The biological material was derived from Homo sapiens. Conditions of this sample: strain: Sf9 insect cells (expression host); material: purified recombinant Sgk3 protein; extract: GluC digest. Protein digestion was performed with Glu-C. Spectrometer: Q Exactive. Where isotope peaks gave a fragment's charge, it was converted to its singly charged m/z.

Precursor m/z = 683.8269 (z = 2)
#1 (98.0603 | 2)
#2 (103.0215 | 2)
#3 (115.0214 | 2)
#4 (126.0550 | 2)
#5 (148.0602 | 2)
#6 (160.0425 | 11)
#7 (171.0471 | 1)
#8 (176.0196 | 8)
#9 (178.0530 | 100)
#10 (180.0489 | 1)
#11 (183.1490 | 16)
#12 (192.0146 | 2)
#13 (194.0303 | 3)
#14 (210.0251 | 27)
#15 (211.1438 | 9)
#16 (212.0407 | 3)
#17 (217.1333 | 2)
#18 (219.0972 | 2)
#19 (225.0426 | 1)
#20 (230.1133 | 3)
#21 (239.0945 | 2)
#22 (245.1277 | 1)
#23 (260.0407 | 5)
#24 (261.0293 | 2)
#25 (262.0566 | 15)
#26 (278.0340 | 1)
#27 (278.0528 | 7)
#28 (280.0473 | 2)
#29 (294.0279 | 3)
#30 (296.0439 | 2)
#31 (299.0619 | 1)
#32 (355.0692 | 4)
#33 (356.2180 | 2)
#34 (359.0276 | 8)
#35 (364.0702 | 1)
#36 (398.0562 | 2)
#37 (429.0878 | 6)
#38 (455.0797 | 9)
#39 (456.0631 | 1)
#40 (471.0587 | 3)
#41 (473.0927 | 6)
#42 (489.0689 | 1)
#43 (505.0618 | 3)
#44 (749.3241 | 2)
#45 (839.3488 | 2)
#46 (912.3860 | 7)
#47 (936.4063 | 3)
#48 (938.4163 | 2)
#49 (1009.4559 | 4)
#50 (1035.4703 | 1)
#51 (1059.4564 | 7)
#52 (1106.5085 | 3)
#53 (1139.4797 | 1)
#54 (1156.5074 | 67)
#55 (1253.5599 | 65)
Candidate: LPPFYC[+57.0215]RDVAE (0.99)
PTMs: carbamidomethylation on C6
Chemical formula: C62H91N15O18S
Calculated mass: 1365.6387 Da
Matched intensity: 40%
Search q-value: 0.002
Protein: Serine/threonine-protein kinase Sgk3 (SGK3, Q96BR1)
Residues: 358-368
Observed mass: 1365.639 Da
Specificity: one end was not made by the enzyme
Residues whose order the peaks leave open: C6-V9
Peaks accounted for:
#1 (98.0603 | 2) [?]
#2 (103.0215 | 2) [?]
#3 (115.0214 | 2) [?]
#4 (126.0550 | 2) [?]
#5 (148.0602 | 2) [y1]
#6 (160.0425 | 11) [?]
#7 (171.0471 | 1) [?]
#8 (176.0196 | 8) [?]
#9 (178.0530 | 100) [?]
#10 (180.0489 | 1) [?]
#11 (183.1490 | 16) [a2]
#12 (192.0146 | 2) [?]
#13 (194.0303 | 3) [?]
#14 (210.0251 | 27) [?]
#15 (211.1438 | 9) [b2]
#16 (212.0407 | 3) [?]
#17 (217.1333 | 2) [?]
#18 (219.0972 | 2) [y2]
#19 (225.0426 | 1) [?]
#20 (230.1133 | 3) [?]
#21 (239.0945 | 2) [?]
#22 (245.1277 | 1) [?]
#23 (260.0407 | 5) [?]
#24 (261.0293 | 2) [?]
#25 (262.0566 | 15) [?]
#26 (278.0340 | 1) [?]
#27 (278.0528 | 7) [?]
#28 (280.0473 | 2) [?]
#29 (294.0279 | 3) [?]
#30 (296.0439 | 2) [?]
#31 (299.0619 | 1) [?]
#32 (355.0692 | 4) [?]
#33 (356.2180 | 2) [?]
#34 (359.0276 | 8) [?]
#35 (364.0702 | 1) [?]
#36 (398.0562 | 2) [?]
#37 (429.0878 | 6) [?]
#38 (455.0797 | 9) [?]
#39 (456.0631 | 1) [?]
#40 (471.0587 | 3) [?]
#41 (473.0927 | 6) [?]
#42 (489.0689 | 1) [?]
#43 (505.0618 | 3) [?]
#44 (749.3241 | 2) [y6]
#45 (839.3488 | 2) [internal-PFYC[+57.0215]RD]
#46 (912.3860 | 7) [y7]
#47 (936.4063 | 3) [?]
#48 (938.4163 | 2) [?]
#49 (1009.4559 | 4) [?]
#50 (1035.4703 | 1) [?]
#51 (1059.4564 | 7) [y8]
#52 (1106.5085 | 3) [?]
#53 (1139.4797 | 1) [y9-NH3]
#54 (1156.5074 | 67) [y9]
#55 (1253.5599 | 65) [y10]